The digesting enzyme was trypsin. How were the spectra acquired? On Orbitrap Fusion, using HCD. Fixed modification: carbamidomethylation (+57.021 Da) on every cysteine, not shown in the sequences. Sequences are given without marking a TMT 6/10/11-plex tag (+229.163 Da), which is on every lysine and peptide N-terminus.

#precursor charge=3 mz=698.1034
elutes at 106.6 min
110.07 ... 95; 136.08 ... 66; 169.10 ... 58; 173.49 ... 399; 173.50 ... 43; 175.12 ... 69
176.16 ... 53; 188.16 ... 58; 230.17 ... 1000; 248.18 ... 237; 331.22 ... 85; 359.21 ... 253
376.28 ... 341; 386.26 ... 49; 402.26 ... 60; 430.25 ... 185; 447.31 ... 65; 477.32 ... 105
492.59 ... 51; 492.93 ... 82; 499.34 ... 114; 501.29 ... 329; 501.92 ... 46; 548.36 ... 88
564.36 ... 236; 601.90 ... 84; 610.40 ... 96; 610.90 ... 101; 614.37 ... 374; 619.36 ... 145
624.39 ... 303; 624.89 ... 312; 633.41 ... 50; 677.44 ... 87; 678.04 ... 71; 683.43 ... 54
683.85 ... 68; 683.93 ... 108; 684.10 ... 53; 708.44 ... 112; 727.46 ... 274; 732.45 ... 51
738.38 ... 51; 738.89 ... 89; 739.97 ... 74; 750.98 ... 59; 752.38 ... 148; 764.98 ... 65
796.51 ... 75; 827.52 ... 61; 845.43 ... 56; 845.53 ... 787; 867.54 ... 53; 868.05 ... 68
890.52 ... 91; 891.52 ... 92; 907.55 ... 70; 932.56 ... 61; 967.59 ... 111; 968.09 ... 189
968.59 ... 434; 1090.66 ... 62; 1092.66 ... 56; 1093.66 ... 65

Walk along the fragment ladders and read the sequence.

Since the precursor at m/z 698.1034 has charge 3+, its neutral mass is 2091.288 Da.

Beginning at water plus a proton (19.018), read the y ions from the C-terminus:
y1 376.28: +357.26 = K(+229.16)
y2 477.32: +101.04 = T
y3 564.36: +87.04 = S
y4 677.44: +113.08 = L/I
y6 845.53: +168.09 = tentatively A + P, order unknown
MH+ exceeds the last y ion by 1246.77, corresponding to a stretch of undetermined residues

Reading from the N-terminal end, the b series starts at a proton (1.007):
b1 359.21: +358.20 = E with the terminal +229.16
b2 430.25: +71.04 = A
b3 501.29: +71.04 = A
b4 614.37: +113.08 = L/I
b5 727.46: +113.09 = L/I
b6 890.52: +163.06 = Y

Between the cleavages of b 890.52 and y 845.53, by the precursor mass: 357.25 = K(+229.16)

Partial sequence: EAALLYK<gap 168.09>LSTK. I and L are not distinguished.

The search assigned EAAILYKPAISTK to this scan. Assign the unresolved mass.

PA weighs 168.090, for the gap of 168.09.
Peptide mass: 2091.291 Da (calculated).

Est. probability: 99%
Explained peaks: 376.28 -> y1 | 477.32 -> y2 | 564.36 -> y3 | 677.44 -> y4 | 845.53 -> y6 | 601.90 -> y7++ | 683.43 -> y8++ | 739.97 -> y9++ | 796.51 -> y10++ | 867.54 -> y12++ | 359.21 -> b1 | 430.25 -> b2 | 501.29 -> b3 | 614.37 -> b4 | 727.46 -> b5 | 890.52 -> b6 | 624.39 -> b7++ | 708.44 -> b9++ | 764.98 -> b10++ | 827.52 -> y6-H2O | 331.22 -> a1 | 402.26 -> a2 | 169.10 -> internal-PA | 136.08 -> imm. Y | 230.17 -> cleaved tag | 624.89 -> b7++ isotope